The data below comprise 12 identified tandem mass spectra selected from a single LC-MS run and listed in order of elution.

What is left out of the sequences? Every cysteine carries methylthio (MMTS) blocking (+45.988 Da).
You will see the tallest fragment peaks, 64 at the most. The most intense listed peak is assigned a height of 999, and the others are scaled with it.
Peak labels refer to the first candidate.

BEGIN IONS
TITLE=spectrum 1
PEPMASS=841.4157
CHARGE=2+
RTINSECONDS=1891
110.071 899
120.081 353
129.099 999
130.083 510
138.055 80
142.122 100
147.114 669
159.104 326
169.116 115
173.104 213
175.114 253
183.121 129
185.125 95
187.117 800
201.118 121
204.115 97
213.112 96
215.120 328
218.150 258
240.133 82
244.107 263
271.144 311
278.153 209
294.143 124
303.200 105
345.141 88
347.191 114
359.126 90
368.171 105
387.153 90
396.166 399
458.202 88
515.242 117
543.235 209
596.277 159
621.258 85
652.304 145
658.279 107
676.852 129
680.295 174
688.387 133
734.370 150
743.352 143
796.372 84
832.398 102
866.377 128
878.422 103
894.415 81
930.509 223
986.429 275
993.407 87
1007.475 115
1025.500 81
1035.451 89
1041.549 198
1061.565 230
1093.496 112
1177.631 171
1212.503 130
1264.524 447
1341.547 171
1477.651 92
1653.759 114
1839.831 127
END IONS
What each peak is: y(1) (147.114), y(2) (218.150), y(3) (347.191), y(6) (688.387), y(8) (930.509), y(9) (1061.565), y(12)++ (676.852), y(13)++ (734.370), b(4) (387.153), b(6) (621.258), b(10) (1093.496), precursor-H2O++ (832.398)
Ranked matches:
- DVDGAYMNKVELEAK, probability 90%
Calculated monoisotopic mass: 1680.8029 Da
Bond coverage: 10 of 14
Order not fixed by the main ion series: D1-V2, A5-Y6, N8-K9, E11-L12

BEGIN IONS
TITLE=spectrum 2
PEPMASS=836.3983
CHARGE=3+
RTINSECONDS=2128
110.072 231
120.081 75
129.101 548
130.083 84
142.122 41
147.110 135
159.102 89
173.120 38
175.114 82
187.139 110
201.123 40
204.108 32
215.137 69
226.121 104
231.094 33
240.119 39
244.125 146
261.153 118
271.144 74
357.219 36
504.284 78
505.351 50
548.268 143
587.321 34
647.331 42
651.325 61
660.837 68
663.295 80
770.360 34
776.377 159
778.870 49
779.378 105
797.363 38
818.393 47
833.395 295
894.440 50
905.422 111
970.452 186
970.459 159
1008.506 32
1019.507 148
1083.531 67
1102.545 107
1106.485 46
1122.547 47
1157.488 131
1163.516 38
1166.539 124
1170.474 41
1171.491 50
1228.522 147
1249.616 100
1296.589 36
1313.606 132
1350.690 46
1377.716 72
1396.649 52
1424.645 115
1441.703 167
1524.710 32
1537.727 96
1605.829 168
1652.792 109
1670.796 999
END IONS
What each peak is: y(6) (647.331), y(7) (776.377), y(8) (833.395), y(9) (970.452), y(10) (1083.531), y(13) (1350.690), b(10) (1157.488), b(11) (1228.522), b(12)++ (663.295), b(13) (1424.645), b(14) (1537.727), y(19)-H2O++ (1019.507), a(13) (1396.649), H immonium (110.072), F immonium (120.081)
Ranked matches:
- [-17.0265]-QQPDGTFREDAPVIHGEMVGGQR, probability 90%
Calculated monoisotopic mass: 2506.1659 Da
Bond coverage: 8 of 22
Order not fixed by the main ion series: Q1-D10, M18-R23

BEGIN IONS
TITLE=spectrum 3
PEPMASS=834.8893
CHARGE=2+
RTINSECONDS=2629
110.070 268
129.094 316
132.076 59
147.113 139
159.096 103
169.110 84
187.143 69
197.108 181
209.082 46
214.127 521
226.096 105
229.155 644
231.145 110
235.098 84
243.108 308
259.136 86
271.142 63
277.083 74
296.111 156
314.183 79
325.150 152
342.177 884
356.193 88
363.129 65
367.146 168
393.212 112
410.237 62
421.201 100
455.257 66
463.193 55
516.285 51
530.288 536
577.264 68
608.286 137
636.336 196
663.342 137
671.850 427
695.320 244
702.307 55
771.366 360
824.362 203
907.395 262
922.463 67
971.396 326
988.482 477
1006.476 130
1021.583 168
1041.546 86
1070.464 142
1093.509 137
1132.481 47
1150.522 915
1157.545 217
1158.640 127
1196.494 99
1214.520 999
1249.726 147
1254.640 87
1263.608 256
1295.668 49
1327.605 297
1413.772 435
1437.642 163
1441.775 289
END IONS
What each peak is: y(1) (147.113), y(2) (296.111), y(3) (367.146), y(5) (608.286), y(6) (695.320), y(7) (824.362), y(8) (971.396), y(9) (1070.464), y(11) (1214.520), y(12) (1327.605), b(3) (342.177), b(4) (455.257), y(8)-CH4SO (907.395), y(11)-CH4SO (1150.522), y(11)-H2O (1196.494), y(12)-CH4SO (1263.608), y(13)-H2O (1437.642), b(3)-NH3 (325.150), b(11)-NH3 (1157.545), a(3) (314.183), int. NQI (356.193)
Ranked matches:
- VNQIGSVM[+15.9949]ESIQACK, probability 99%
Calculated monoisotopic mass: 1667.7681 Da
Bond coverage: 10 of 14
Order not fixed by the main ion series: V1-Q3, G5-S6, I11-Q12

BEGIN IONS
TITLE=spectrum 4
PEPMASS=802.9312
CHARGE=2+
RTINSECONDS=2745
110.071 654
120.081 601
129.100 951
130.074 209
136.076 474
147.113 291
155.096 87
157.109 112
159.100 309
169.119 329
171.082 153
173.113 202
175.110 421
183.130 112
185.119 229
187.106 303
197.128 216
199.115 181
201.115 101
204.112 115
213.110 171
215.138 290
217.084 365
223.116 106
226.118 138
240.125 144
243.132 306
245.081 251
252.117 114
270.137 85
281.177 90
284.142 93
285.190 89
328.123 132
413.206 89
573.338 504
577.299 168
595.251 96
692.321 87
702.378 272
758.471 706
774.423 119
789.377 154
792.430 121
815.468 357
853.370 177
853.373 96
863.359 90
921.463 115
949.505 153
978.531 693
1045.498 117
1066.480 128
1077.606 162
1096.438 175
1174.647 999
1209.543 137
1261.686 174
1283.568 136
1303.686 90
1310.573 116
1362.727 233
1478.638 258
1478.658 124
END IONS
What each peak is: y(5) (573.338), y(6) (702.378), y(7) (815.468), y(8) (978.531), y(9) (1077.606), y(10) (1174.647), y(11) (1261.686), y(12) (1362.727), b(2) (243.132), y(1)-H2O (157.109), b(4)-H2O (413.206), a(2) (215.138), Y immonium (136.076)
Ranked matches:
- LETSPVYLEPSTLR, probability 99%
Calculated monoisotopic mass: 1603.8457 Da
Bond coverage: 8 of 13
Order not fixed by the main ion series: L1-E2, P10-R14

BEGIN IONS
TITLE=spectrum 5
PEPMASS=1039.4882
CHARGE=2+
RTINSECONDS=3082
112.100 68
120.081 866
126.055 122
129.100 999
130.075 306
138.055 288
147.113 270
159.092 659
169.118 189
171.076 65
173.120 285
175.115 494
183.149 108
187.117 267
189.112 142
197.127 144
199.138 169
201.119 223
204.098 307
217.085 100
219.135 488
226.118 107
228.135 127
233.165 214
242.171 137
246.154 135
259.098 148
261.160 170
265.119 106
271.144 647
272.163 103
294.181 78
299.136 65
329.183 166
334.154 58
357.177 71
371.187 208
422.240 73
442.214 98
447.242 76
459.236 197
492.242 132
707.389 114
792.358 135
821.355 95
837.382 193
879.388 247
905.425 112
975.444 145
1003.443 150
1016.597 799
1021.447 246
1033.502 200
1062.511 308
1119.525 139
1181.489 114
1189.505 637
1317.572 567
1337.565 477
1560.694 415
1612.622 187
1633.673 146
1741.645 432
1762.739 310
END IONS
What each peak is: y(2) (246.154), y(10) (1189.505), y(11) (1317.572), y(14) (1560.694), b(2) (261.160), b(3) (447.242), b(10) (1033.502), a(2) (233.165), F immonium (120.081), W immonium (159.092)
Ranked matches:
- LFWAGSVQSGYYSEQEAR, probability 90%
Calculated monoisotopic mass: 2076.9541 Da
Bond coverage: 7 of 17
Order not fixed by the main ion series: L1-F2, G5-V7, S9-G10, Y11-E16, A17-R18

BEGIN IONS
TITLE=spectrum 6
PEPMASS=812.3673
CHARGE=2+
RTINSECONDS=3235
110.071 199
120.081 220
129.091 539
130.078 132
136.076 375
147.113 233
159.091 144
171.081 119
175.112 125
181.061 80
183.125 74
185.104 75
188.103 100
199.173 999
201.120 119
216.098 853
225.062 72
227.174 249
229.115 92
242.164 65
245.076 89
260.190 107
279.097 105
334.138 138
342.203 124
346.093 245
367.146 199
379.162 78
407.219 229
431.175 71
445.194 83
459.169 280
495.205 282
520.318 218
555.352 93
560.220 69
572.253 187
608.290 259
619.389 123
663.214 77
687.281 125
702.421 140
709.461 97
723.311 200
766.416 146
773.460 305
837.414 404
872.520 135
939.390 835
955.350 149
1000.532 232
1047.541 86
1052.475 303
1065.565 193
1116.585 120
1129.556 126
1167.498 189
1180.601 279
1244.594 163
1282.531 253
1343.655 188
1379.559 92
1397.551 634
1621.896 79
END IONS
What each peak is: y(1) (147.113), y(3) (367.146), y(4) (495.205), y(5) (608.290), y(6) (723.311), y(8) (939.390), y(9) (1052.475), y(10) (1167.498), y(11) (1282.531), y(12) (1397.551), b(2) (227.174), b(3) (342.203), b(5) (572.253), y(2)-NH3 (201.120), y(12)-H2O (1379.559), int. DDIT (445.194), int. LDDD (459.169)
Ranked matches:
- LLDDDITDDIQCAK, probability 99%
Calculated monoisotopic mass: 1622.7168 Da
Bond coverage: 10 of 13
Order not fixed by the main ion series: T7-D8, C12-A13

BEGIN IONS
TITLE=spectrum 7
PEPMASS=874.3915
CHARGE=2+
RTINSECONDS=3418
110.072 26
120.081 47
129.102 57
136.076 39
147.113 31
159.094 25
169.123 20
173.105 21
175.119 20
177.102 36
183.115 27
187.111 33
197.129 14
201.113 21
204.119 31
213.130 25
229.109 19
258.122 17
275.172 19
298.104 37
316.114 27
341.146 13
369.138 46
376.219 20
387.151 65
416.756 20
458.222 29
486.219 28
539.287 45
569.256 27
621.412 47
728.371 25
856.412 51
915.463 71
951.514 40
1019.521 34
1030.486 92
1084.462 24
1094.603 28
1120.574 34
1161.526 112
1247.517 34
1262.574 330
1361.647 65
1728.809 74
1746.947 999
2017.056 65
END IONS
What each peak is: y(1) (147.113), y(3) (275.172), y(4) (376.219), y(5) (539.287), y(9) (915.463), y(10) (1030.486), y(11) (1161.526), y(12) (1262.574), y(13) (1361.647), b(3) (316.114), b(4) (387.151), b(5) (486.219), y(1)-H2O (129.102), y(2)-NH3 (187.111), b(3)-H2O (298.104), b(4)-H2O (369.138), b(6)-H2O (569.256), a(5) (458.222), Y immonium (136.076)
Ranked matches:
- EADAVTMDGGYVYTAGK, probability 99%
Calculated monoisotopic mass: 1746.7771 Da
Bond coverage: 10 of 16
Order not fixed by the main ion series: E1-D3, G9-V12, A15-G16

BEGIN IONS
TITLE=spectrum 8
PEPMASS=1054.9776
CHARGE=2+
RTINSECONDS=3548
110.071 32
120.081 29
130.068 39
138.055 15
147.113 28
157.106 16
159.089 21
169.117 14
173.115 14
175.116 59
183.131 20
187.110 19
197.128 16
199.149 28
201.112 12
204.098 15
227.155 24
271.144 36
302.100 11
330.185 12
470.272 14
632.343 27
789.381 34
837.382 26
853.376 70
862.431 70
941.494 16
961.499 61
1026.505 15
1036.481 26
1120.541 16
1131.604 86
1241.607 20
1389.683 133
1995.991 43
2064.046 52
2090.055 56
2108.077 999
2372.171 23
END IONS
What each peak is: y(1) (175.116), y(5) (632.343), y(7) (862.431), y(8) (961.499), y(10) (1131.604), y(12) (1389.683)
Ranked matches:
- GCDEGLVEEGLVTESIQER, probability 90%
Calculated monoisotopic mass: 2107.9402 Da
Bond coverage: 6 of 18
Order not fixed by the main ion series: G1-V7, G10-L11, T13-E14, S15-E18

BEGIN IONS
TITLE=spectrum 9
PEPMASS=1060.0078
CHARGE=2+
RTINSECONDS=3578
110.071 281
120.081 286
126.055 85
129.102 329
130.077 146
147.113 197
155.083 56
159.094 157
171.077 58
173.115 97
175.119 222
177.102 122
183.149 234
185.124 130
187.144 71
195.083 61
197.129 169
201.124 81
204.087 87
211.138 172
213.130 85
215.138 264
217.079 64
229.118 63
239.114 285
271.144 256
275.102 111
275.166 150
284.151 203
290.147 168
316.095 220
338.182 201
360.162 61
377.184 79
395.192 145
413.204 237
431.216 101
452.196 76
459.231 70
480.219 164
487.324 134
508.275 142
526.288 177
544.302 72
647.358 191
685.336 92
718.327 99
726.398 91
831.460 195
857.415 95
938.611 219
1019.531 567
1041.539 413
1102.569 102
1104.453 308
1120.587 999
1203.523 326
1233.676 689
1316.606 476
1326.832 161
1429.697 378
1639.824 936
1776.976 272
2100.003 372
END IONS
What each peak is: y(1) (175.119), y(2) (290.147), y(9) (1104.453), y(10) (1203.523), y(11) (1316.606), y(12) (1429.697), y(14) (1639.824), b(3)-NH3 (316.095), F immonium (120.081)
Ranked matches:
- QM[+15.9949]GFPIILVEQEQQGDDR, probability 90%
Calculated monoisotopic mass: 2118.0052 Da
Bond coverage: 7 of 17
Order not fixed by the main ion series: Q1-F4, P5-I6, E10-D16

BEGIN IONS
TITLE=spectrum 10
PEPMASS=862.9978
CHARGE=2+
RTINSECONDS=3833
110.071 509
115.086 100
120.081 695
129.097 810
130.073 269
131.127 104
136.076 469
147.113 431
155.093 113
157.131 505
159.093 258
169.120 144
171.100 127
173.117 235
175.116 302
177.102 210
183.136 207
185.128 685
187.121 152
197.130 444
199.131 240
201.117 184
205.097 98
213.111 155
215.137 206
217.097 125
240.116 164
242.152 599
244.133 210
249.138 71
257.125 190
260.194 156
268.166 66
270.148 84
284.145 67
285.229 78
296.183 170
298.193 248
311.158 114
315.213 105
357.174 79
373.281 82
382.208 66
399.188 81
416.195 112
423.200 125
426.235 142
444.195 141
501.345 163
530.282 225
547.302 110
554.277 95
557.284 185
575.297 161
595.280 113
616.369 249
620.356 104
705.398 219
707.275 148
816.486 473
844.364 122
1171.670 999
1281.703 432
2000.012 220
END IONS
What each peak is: y(1) (147.113), y(2) (260.194), y(3) (373.281), y(4) (501.345), y(5) (616.369), y(7) (816.486), y(11) (1171.670), b(2) (185.128), y(12)-H2O (1281.703), y(13)-H2O++ (705.398), a(2) (157.131)
Ranked matches:
- AIIQQGGLQSIDQLIK, probability 99%
Calculated monoisotopic mass: 1723.9832 Da
Bond coverage: 8 of 15
Order not fixed by the main ion series: A1-I2, I3-Q5, G6-Q9, S10-I11

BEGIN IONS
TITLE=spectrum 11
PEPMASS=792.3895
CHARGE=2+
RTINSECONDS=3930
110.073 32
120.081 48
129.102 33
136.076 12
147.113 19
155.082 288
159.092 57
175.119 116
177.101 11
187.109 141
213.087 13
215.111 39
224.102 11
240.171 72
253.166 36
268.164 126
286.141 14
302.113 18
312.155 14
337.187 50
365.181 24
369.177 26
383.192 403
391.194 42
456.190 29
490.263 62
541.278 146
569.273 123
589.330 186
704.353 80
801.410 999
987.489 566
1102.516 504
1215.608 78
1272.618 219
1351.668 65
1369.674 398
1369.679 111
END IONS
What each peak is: y(1) (175.119), y(3) (391.194), y(4) (490.263), y(5) (589.330), y(6) (704.353), y(7) (801.410), y(8) (987.489), y(9) (1102.516), y(10) (1215.608), y(11) (1272.618), y(12) (1369.674), b(3) (312.155), b(4) (369.177), y(12)-H2O (1351.668), a(2) (187.109), int. PG (155.082), int. PD (213.087), int. PGI (268.164), int. GID (286.141), int. DW (302.113), int. PGID (383.192), int. PGIDW (569.273), W immonium (159.092)
Ranked matches:
- DVPGIDWPDVVTDR, probability 99%
Calculated monoisotopic mass: 1582.7627 Da
Bond coverage: 11 of 13
Order not fixed by the main ion series: D1-V2, T12-D13

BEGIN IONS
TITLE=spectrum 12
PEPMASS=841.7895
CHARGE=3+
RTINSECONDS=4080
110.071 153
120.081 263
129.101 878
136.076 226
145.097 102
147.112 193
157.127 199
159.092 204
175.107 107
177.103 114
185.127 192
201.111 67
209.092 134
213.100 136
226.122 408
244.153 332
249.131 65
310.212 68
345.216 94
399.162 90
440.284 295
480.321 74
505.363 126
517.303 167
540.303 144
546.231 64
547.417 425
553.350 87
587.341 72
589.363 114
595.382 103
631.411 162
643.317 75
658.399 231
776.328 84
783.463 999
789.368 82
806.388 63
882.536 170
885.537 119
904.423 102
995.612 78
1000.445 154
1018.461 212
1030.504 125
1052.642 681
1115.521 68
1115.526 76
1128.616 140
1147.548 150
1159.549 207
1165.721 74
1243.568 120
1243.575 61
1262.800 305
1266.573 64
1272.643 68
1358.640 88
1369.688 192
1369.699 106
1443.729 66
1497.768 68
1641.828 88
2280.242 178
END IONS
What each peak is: y(1) (147.112), y(3) (345.216), y(5) (587.341), y(7) (783.463), y(8) (882.536), y(9) (995.612), y(10) (1052.642), y(11) (1165.721), y(20) (2280.242), b(6) (789.368), b(9) (1147.548), b(11) (1358.640), b(14) (1641.828), y(1)-H2O (129.101), b(2)-H2O (226.122), b(10)-H2O (1243.575), int. LVP (310.212), int. PIGLV (480.321), int. PVLET (540.303), int. PDWFTE (776.328), F immonium (120.081), W immonium (159.092)
Ranked matches:
- DKPDWFTEKNPIGLVPVLETPK, probability 99%
Calculated monoisotopic mass: 2522.3421 Da
Bond coverage: 11 of 21
Order not fixed by the main ion series: D1-K2, P3-F6, T7-K9, N10-P11, P16-V17, L18-E19, T20-P21

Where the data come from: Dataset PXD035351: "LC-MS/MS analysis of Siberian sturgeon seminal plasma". The sample material stems from Acipenser baerii. Proteomic characterisation of seminal plasma from mature male Siberian sturgeon after hormone-induced spermiation, combining gel-free LC-MS/MS with 2DE and blue native/SDS-PAGE. There are no experimental groups; six males were sampled and each sample was acquired over several MS1 scan ranges. Enzyme: trypsin. Mass spectrometer used: Orbitrap Exploris 480.